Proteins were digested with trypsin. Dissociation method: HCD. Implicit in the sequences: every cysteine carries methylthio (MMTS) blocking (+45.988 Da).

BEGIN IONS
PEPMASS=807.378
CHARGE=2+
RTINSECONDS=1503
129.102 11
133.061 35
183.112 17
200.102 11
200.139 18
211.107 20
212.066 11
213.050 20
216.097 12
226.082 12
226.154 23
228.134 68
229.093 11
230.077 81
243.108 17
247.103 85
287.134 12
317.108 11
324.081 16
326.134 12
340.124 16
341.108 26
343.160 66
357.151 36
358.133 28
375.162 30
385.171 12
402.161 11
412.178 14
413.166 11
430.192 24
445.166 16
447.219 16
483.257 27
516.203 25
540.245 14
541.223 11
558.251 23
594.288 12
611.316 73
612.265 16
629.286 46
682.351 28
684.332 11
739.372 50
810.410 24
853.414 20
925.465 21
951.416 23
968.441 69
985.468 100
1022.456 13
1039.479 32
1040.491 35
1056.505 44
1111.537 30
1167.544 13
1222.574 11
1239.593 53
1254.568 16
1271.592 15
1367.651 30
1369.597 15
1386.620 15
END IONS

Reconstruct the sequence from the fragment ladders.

The neutral mass calculated from the precursor m/z 807.378 and charge 2+ is 1612.741 Da.

The y series goes from the C-terminus, and its starting value is water plus a proton (19.018):
y1 133.061: +114.043 = N
y2 247.103: +114.042 = N
y3 375.162: +128.059 = Q
y? 985.468: +610.306 = an unassigned stretch
y? 1056.505: +71.037 = A
y? 1271.592: +215.087 = a gap that fits N + T, or Q + S (order open)
y? 1386.620: +115.028 = D
Last y -> MH+ (whole peptide): 227.13 = a gap that fits A + R, or L/I + N, or Q + V (order open)

We read the b series from the N-terminus, starting from a proton (1.007):
b2 228.134: +227.127 = a gap that fits A + R, or L/I + N, or Q + V (order open)
b3 343.160: +115.026 = D
b4 430.192: +87.032 = S
b5 558.251: +128.059 = Q
b6 629.286: +71.035 = A
b? 925.465: +296.179 = an unassigned stretch
b? 1040.491: +115.026 = D
b? 1111.537: +71.046 = A
b? 1239.593: +128.056 = Q
b? 1367.651: +128.058 = Q
From the final b ion to the whole peptide (MH+ minus water): 228.09 = a gap that fits M + P, or N + N (order open)

These singly charged ions give only part of the sequence: {227.127}DSQA{296.179}DAQQNN.

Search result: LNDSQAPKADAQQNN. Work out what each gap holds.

227.127: LN, 227.127 by calculation
296.179: PKA, 296.185 by calculation
The whole peptide comes to 1612.744 Da, against 1612.741 measured.

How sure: 99%
Peak labels: 133.061 y1 | 200.102 QA internal | 200.139 a2 | 211.107 b2-NH3 | 216.097 SQ internal | 226.154 PK internal | 228.134 b2 | 229.093 y2-H2O | 230.077 y2-NH3 | 243.108 QN internal | 247.103 y2 | 287.134 SQA internal | 317.108 NDS internal | 326.134 b3-NH3 | 343.160 b3 | 357.151 y3-H2O | 358.133 y3-NH3 | 375.162 y3 | 402.161 DSQA internal | 412.178 b4-H2O | 413.166 b4-NH3 | 430.192 b4 | 445.166 NDSQ internal | 483.257 PKADA internal | 540.245 b5-H2O | 541.223 b5-NH3 | 558.251 b5 | 611.316 PKADAQ internal | 612.265 b6-NH3 | 629.286 b6 | 684.332 b13++ | 925.465 b9 | 968.441 y9-NH3 | 985.468 y9 | 1039.479 y10-NH3 | 1040.491 b10 | 1056.505 y10 | 1111.537 b11 | 1167.544 y11-NH3 | 1222.574 b12-NH3 | 1239.593 b12 | 1254.568 y12-NH3 | 1271.592 y12 | 1367.651 b13 | 1369.597 y13-NH3 | 1386.620 y13